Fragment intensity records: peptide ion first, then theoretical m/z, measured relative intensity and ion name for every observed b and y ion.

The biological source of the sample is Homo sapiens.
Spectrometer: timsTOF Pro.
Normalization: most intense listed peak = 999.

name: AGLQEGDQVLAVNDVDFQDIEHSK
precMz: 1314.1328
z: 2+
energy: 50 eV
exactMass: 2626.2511
productMz: [500.246, 671.299, 898.427, 1082.548, 1118.511, 1181.616, 1446.650, 1545.718, 1616.755]
y: [583, 488, 999, 880, 547, 987, 619, 654, 511]
ann: ["y4", "b7", "b9", "b11", "y9", "b12", "y12", "y13", "y14"]

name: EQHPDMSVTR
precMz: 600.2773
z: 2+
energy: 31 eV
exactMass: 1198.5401
productMz: [395.167, 492.220, 593.308, 607.247, 738.288, 805.387, 942.446, 1070.505]
y: [650, 556, 443, 271, 517, 999, 285, 93]
ann: ["b3", "b4", "y5", "b5", "b6", "y7", "y8", "y9"]

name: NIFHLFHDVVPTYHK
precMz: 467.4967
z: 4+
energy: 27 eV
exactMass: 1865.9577
productMz: [323.171, 447.235, 512.262, 512.754, 548.283, 562.288, 611.822, 625.346, 645.336, 744.404, 746.888, 772.414, 843.472, 958.499, 1024.500, 1123.568]
y: [578, 224, 287, 753, 466, 600, 569, 282, 999, 233, 394, 515, 551, 399, 390, 314]
ann: ["y5^2", "y3", "b4", "b8^2", "y4", "b9^2", "b10^2", "b5", "y5", "y6", "y12^2", "b6", "y7", "y8", "b8", "b9"]

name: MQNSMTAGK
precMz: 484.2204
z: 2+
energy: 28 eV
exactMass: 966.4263
productMz: [376.219, 461.181, 507.260, 594.292, 708.334, 836.393]
y: [759, 660, 999, 619, 561, 438]
ann: ["y4", "b4", "y5", "y6", "y7", "y8"]

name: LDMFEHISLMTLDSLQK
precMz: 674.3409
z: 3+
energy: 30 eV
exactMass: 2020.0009
productMz: [475.287, 590.314, 659.812, 703.398, 773.329, 804.446, 886.413, 896.952, 935.487, 954.466, 973.445, 1086.529, 1135.603, 1217.569]
y: [769, 999, 862, 762, 402, 582, 309, 604, 402, 848, 273, 381, 668, 676]
ann: ["y4", "y5", "b11^2", "y6", "b6", "y7", "b7", "y15^2", "y8", "y16^2", "b8", "b9", "y10", "b10"]

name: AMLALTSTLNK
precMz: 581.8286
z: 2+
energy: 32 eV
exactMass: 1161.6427
productMz: [316.169, 374.240, 475.287, 500.290, 562.320, 663.367, 776.451, 789.417, 847.488, 902.502, 960.572, 1091.613]
y: [656, 643, 433, 732, 528, 401, 999, 516, 681, 439, 344, 375]
ann: ["b3", "y3", "y4", "b5", "y5", "y6", "y7", "b8", "y8", "b9", "y9", "y10"]

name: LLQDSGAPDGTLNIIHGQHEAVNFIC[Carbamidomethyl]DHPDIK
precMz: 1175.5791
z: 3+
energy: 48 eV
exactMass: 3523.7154
productMz: [260.197, 355.234, 472.277, 557.293, 609.336, 685.352, 897.431, 1055.500, 1179.076, 1357.657, 1372.167, 1456.211, 1484.722]
y: [749, 608, 907, 624, 508, 724, 541, 75, 533, 591, 691, 999, 599]
ann: ["y2", "b3", "y4", "b5", "y5", "b7", "b9", "b11", "y20^2", "y11", "y24^2", "y26^2", "y27^2"]

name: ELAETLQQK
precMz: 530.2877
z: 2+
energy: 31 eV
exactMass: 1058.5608
productMz: [243.134, 275.171, 314.171, 403.230, 443.214, 516.314, 544.261, 617.362, 657.345, 746.404, 817.441, 913.463, 930.525]
y: [172, 269, 163, 327, 189, 329, 150, 499, 292, 797, 999, 150, 110]
ann: ["b2", "y2", "b3", "y3", "b4", "y4", "b5", "y5", "b6", "y6", "y7", "b8", "y8"]

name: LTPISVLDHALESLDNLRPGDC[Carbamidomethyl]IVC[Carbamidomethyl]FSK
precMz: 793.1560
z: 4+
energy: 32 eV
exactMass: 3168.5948
productMz: [381.213, 541.244, 591.768, 783.382, 840.895, 916.494, 940.953, 1005.475, 1166.065]
y: [949, 479, 999, 781, 756, 344, 621, 378, 764]
ann: ["y3", "y4", "y10^2", "y13^2", "y14^2", "b17^2", "y16^2", "y17^2", "y20^2"]

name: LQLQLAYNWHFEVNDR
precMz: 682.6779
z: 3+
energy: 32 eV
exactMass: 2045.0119
productMz: [242.150, 404.189, 483.293, 503.257, 608.778, 632.300, 690.310, 725.829, 779.368, 782.371, 902.942, 916.427, 1102.506, 1216.549, 1379.613]
y: [583, 684, 932, 510, 731, 644, 885, 999, 476, 349, 490, 382, 597, 463, 476]
ann: ["b2", "y3", "b4", "y4", "y9^2", "y5", "y10^2", "y11^2", "y6", "y12^2", "y14^2", "y7", "y8", "y9", "y10"]

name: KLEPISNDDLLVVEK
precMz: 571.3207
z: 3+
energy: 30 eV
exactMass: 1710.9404
productMz: [276.155, 371.229, 375.224, 468.282, 474.292, 581.366, 587.376, 668.398, 700.460, 782.441, 815.487, 897.468, 930.514, 1012.495, 1044.557, 1125.579, 1131.589, 1238.663]
y: [607, 500, 392, 397, 892, 486, 509, 47, 378, 411, 448, 224, 331, 999, 322, 430, 290, 135]
ann: ["y2", "b3", "y3", "b4", "y4", "b5", "y5", "b6", "y6", "b7", "y7", "b8", "y8", "b9", "y9", "b10", "y10", "b11"]